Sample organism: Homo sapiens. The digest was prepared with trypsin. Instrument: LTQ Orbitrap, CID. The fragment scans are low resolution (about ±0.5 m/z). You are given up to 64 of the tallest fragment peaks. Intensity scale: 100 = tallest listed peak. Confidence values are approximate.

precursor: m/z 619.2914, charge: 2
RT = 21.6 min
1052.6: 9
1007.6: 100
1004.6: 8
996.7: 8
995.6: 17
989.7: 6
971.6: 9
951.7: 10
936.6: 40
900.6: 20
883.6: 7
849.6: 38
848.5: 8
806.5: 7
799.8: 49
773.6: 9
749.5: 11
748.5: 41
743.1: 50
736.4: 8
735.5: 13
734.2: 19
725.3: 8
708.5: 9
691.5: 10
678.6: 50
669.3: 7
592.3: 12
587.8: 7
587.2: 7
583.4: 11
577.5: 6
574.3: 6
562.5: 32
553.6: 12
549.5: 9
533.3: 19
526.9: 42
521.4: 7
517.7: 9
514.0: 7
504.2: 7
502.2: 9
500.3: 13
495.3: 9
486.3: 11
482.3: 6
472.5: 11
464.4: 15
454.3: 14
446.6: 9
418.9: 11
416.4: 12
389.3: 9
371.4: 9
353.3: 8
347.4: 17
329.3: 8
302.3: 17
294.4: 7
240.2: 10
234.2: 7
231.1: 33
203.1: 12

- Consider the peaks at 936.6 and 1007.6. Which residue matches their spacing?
  The spacing of 71.0 matches alanine (A), whose residue mass is 71.0.

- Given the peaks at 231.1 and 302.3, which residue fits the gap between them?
  The difference is 71.2, which corresponds to alanine (A), residue mass 71.0.

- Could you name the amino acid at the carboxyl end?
  It is lysine (K).

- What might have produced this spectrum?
  * TEASTGNMVISK (0.99)

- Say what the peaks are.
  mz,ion
203.1,a2
231.1,b2
234.2,y2
302.3,b3
329.3,y3-H2O
347.4,y3
389.3,b4
577.5,y5
691.5,y6
748.5,y7
749.5,y7 iso1
849.6,y8
936.6,y9
989.7,y10-H2O
1004.6,b10
1007.6,y10

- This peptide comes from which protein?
  Olfactomedin-4 (OLFM4, Q6UX06), residues 398 to 409.

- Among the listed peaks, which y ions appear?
  y2, y3, y5, y6, y7, y8, y9 and y10.

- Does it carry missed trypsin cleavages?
  No site was missed.